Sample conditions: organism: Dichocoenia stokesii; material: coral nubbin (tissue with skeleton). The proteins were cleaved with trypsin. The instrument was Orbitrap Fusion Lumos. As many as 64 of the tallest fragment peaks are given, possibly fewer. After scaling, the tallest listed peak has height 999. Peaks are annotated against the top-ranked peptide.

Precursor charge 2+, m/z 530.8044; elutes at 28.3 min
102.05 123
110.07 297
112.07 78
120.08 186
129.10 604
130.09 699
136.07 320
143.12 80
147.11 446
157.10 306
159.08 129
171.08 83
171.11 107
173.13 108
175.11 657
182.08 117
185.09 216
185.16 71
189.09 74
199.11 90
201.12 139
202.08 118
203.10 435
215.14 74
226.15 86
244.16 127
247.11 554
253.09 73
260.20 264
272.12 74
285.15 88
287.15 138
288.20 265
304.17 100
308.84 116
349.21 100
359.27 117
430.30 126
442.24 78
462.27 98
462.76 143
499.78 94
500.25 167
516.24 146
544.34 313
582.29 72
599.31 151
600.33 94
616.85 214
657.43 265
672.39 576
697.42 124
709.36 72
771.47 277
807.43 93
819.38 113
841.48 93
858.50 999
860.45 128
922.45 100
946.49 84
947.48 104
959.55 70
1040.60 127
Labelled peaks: y1 +K (147.11) | y2 +I (260.20) | y3 +V (359.27) | y4 +A (430.30) | y5 +N (544.34) | y6 +I (657.43) | y7 +N (771.47) | y8 +S (858.50) | y9 +T (959.55) | b2 +TT (203.10) | y1-H2O (129.10) | y1-NH3 (130.09) | y8-NH3 (841.48) | b2-H2O (185.09) | b3-H2O (272.12) | a2 (175.11) | int. AV-CO (143.12) | int. TS-H2O (171.08) | int. AV (171.11) | int. TS (189.09) | int. SN (202.08) | int. NAV (285.15)
Best match: TTSNINAVIK
ID confidence: near certain, 99%
Chemical formula: C45H81N13O16; Error: +1.7 ppm; Share of listed intensity explained: 49%; Bond coverage: 9 of 9; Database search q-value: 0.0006; Measured neutral mass: 1059.594 Da; Stretches of unproven order: none